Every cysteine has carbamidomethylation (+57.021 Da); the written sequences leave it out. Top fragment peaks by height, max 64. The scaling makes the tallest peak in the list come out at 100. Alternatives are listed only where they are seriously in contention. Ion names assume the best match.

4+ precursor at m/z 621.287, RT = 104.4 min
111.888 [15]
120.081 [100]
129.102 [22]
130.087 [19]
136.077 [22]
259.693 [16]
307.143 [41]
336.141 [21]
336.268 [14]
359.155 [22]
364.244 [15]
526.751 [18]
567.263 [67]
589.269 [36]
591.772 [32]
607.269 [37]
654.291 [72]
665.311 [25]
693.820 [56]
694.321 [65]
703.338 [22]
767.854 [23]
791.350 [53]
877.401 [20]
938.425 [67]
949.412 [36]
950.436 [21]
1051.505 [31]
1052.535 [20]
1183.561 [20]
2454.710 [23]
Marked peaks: 120.081 F immonium; 129.102 y1-H2O; 130.087 y1-NH3; 136.077 Y immonium; 307.143 y2; 359.155 b3; 567.263 y4; 589.269 b5-H2O; 591.772 y9^2; 607.269 b5; 654.291 y5; 665.311 y10^2; 693.820 y11^2; 694.321 y11^2 iso1; 703.338 b6-NH3; 791.350 y6; 938.425 y7; 949.412 b8; 1051.505 y8
Candidate peptides:
1) DKDFTLNDFGFMIFHSPYCK (confidence 0.99)
Modifications: only the fixed ones; Calculated mass: 2481.1133 Da; Bond coverage: 12 of 19; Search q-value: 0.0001; Taxon: Rattus norvegicus; Precursor neutral mass: 2481.119 Da; Order taken from the database: D1-D3, F4-T5, L6-D8, P17-Y18, C19-K20

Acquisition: The analysed material came from Rattus norvegicus. The proteins were cleaved with trypsin. Instrument used: Orbitrap Exploris 480. Fragmentation used: HCD.